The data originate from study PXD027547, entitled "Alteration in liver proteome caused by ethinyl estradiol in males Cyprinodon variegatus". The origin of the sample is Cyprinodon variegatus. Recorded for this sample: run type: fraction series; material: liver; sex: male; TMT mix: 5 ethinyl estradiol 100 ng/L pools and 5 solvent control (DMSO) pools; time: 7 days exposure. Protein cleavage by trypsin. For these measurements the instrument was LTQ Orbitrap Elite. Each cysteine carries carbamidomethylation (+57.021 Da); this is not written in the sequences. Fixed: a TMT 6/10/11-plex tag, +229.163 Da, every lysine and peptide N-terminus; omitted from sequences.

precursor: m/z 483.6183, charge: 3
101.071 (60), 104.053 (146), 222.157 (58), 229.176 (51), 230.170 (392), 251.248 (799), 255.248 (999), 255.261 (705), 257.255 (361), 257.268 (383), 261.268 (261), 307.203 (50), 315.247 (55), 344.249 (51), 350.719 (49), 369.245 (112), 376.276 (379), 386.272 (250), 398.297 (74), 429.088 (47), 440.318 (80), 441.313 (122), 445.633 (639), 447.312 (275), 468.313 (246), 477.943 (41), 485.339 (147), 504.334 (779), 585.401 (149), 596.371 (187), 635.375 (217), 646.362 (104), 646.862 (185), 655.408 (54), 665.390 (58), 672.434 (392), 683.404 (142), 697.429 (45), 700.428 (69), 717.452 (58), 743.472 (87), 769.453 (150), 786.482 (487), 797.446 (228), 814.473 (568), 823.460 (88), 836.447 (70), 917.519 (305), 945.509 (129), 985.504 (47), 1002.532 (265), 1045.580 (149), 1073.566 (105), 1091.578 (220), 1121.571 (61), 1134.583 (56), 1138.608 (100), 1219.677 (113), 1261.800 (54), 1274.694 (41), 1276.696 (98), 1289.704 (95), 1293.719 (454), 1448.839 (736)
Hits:
1. RVQSNMGAK	99%
PTMs: only the fixed ones
Chemical formula: C55[13C]8H111N17[15N]2O17S
Calculated mass: 1447.8335 Da
Error: -0.3 ppm
Matched intensity: 50%
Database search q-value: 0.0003
Observed mass: 1447.833 Da
Fragment annotation:
Imm-Q	101.071
Imm-M	104.053
whole tag	230.170
b3^2	307.203
b4^2	350.719
y1	376.276
b1	386.272
y2	447.312
b2-NH3	468.313
precursor-NH3^3	477.943
b2	485.339
y3	504.334
a3	585.401
b3-NH3	596.371
y4	635.375
a4	672.434
b4-NH3	683.404
b4	700.428
a5	786.482
b5-NH3	797.446
b5	814.473
y6	836.447
a6	917.519
b6	945.509
b7-NH3	985.504
b7	1002.532
a8	1045.580
b8	1073.566
precursor	1448.839